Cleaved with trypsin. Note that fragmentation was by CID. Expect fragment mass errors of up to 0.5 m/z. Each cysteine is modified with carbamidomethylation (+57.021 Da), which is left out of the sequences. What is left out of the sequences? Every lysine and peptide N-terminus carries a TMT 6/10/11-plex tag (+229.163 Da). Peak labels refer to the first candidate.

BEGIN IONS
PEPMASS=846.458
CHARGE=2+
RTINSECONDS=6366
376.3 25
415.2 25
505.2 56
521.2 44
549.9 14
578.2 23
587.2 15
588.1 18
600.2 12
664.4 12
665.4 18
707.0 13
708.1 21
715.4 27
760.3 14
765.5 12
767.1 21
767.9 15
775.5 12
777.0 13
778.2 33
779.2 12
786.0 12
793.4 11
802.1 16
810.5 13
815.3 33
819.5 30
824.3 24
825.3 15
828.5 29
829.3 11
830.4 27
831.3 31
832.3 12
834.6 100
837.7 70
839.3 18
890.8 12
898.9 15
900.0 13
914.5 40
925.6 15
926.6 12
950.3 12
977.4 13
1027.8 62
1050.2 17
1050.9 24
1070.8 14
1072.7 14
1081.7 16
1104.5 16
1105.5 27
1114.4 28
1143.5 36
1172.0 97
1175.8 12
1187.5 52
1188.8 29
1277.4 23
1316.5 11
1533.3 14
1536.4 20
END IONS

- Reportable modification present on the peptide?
  No reportable modification.

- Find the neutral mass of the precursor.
  1690.901 Da, where the mass equals 2 times (m/z − 1.00728).

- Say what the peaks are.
  376.3 y1, 505.2 y2, 767.1 y4, 914.5 y5, 1027.8 y6, 1114.4 y7, 1277.4 y8, 415.2 b2, 578.2 b3, 665.4 b4, 778.2 b5, 925.6 b6, 1072.7 b7, 1187.5 b8, 1316.5 b9, 760.3 b5-H2O, 837.7 precursor-H2O++, 779.2 b5 M+1

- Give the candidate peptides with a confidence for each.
  1. NAYSIFFDEK	confident, 99%